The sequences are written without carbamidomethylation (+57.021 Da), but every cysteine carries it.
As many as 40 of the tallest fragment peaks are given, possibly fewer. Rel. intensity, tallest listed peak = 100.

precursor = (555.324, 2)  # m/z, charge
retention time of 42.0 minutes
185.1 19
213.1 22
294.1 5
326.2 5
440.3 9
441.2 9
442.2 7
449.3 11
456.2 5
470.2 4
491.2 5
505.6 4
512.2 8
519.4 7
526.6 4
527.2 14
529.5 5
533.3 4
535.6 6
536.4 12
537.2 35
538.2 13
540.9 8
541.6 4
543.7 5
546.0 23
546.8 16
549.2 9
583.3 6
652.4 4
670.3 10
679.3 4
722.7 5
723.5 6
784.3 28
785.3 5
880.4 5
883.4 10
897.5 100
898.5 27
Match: VILNSAAFFK
Assignment confidence: 99%
Other candidates: nothing close
Modified residues: none
Chemical formula: C54H84N12O13
Bonds covered: 7 of 9
Observed mass: 1108.633 Da
Cleavage: one end was not made by the enzyme
Residues whose order the peaks leave open: V1-I2, F9-K10
Peak identities: 185.1: a2; 213.1: b2; 294.1: y2; 326.2: b3; 440.3: b4; 441.2: y3; 449.3: y8^2+; 512.2: y4; 527.2: b5; 583.3: y5; 670.3: y6; 784.3: y7; 785.3: y7 M+1; 880.4: y8-17; 897.5: y8; 898.5: y8 M+1

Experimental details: Recorded for this sample: run type: standard; material: synthetic tryptic peptide pool. The mass spectrometer used was Orbitrap Fusion ETD, with CID as the fragmentation method. Low-resolution MS/MS; allow 0.5 m/z on fragment masses. The sample consists of synthetic peptides.